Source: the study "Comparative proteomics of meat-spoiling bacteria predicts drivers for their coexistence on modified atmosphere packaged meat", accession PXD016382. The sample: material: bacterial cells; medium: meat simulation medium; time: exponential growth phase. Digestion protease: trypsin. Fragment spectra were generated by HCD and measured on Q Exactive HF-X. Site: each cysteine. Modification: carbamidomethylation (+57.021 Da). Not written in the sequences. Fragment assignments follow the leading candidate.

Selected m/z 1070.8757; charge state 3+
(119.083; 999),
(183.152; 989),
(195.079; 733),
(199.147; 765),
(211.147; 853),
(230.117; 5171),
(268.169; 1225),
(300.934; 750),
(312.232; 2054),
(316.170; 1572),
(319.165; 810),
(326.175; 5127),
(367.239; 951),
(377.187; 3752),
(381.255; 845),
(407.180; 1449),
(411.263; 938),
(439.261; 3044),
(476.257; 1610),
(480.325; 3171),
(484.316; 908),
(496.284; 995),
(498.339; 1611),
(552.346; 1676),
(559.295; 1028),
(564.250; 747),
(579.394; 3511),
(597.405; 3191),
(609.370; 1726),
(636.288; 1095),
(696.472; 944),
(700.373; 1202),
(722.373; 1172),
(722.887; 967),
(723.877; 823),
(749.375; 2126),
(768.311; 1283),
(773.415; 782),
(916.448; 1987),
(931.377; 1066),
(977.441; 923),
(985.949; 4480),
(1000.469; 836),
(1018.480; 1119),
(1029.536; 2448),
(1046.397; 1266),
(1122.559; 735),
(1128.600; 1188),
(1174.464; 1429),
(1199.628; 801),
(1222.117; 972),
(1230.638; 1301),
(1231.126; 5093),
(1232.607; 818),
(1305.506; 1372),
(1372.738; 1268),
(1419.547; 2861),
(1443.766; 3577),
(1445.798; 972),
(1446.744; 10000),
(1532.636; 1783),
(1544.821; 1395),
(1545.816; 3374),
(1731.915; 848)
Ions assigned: 319.165 is y3 +GDK, 564.250 is y5 +MN, 768.311 is y7 +GM[Oxidation], 931.377 is y8 +Y, 1046.397 is y9 +D, 1174.464 is y10 +Q, 1305.506 is y11 +M, 1419.547 is y12 +N, 1532.636 is y13 +I, 985.949 is y17++, 977.441 is y17-NH3++
Best hit: AQFEPKVAAKGIPLDIINMQDYGM[Oxidation]MNGDK (prob. 80%); AQFEPKVAAKGIPLDIINMQDYGMM[Oxidation]NGDK (prob. 5%)
The peaks do not settle the modification site.
Source protein: PTS sugar transporter subunit IIB (RAK27_08310, A0AAW9K8Q3)
Location: 67-95
Protein's organism: Carnobacterium maltaromaticum
Further peaks fit a co-eluting peptide: TQFVCIPTTSGTGSEVTPFAVITDSETHVK (3+, m/z 1070.53): 230.117 is b2, 377.187 is b3, 476.257 is b4, 636.288 is b5, 700.373 is y6, 749.375 is b6, 916.448 is y8, 1029.536 is y9, 1128.600 is y10, 1443.766 is y13, 1544.821 is y14